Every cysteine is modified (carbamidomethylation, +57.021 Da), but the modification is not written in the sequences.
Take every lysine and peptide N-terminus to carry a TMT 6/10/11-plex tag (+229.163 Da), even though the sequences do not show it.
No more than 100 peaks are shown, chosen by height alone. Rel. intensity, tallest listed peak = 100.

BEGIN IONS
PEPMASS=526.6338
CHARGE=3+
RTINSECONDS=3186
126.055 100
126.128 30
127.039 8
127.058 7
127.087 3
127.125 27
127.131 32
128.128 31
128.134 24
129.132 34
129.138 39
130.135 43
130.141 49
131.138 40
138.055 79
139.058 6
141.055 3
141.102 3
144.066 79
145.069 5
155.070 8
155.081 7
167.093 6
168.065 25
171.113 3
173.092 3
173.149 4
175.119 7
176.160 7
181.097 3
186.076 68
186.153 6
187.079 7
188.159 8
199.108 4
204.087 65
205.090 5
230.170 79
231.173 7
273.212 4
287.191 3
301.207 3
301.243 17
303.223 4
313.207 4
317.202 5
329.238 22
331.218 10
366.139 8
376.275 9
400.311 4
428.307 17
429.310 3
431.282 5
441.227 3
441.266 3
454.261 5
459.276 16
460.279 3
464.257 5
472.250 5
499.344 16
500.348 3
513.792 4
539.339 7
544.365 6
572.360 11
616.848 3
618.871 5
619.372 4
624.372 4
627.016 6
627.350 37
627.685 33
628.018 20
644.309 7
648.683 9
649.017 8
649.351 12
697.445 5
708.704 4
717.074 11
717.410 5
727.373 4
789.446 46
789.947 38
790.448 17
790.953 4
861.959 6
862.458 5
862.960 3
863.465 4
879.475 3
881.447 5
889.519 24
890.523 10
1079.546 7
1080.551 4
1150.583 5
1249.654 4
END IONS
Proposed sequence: VVAPTPGPGTPAER
Confidence: 90%
Modified residues: only the fixed ones
Calculated mass: 1576.8776 Da
Mass error: +1.2 ppm
Share of listed intensity explained: 44%
Protein match: Beta-secretase 2 (BACE2, Q9Y5Z0)
Protein positions: 42-55
Organism: Homo sapiens
Neutral mass: 1576.880 Da
Peak labels:
  126.13 tag reporter
  127.13 tag reporter
  127.13 tag reporter
  128.13 tag reporter
  128.13 tag reporter
  129.13 tag reporter
  129.14 tag reporter
  130.14 tag reporter
  130.14 tag reporter
  131.14 tag reporter
  175.12 y1
  230.17 cleaved tag
  231.17 cleaved tag isotope
  301.24 a1
  329.24 b1
  400.31 a2
  428.31 b2
  429.31 b2 isotope
  441.23 y9^2+
  472.25 y4
  499.34 b3
  500.35 b3 isotope
  697.45 b5
  727.37 y7
  789.45 parent^2+
  789.95 parent^2+ isotope
  790.45 parent^2+ 2nd isotope
  790.95 parent^2+ 3rd isotope
  881.45 y9
  1079.55 y11
  1080.55 y11 isotope
  1150.58 y12
  1249.65 y13

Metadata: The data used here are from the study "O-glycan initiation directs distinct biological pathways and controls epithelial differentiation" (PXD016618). The sample was prepared from Homo sapiens. Sample details: run type: fraction series; strain: HaCaT; material: keratinocyte cell line; extract: Jacalin lectin enriched desialylated O-glycopeptides; method: TMT10plex, Orbitrap Fusion, HCD/ETD; mixed conditions: wild type, GALNT1 knockout, GALNT2 knockout, GALNT3 knockout (three clones each); fraction: high pH fraction 3. The proteins had been digested by trypsin.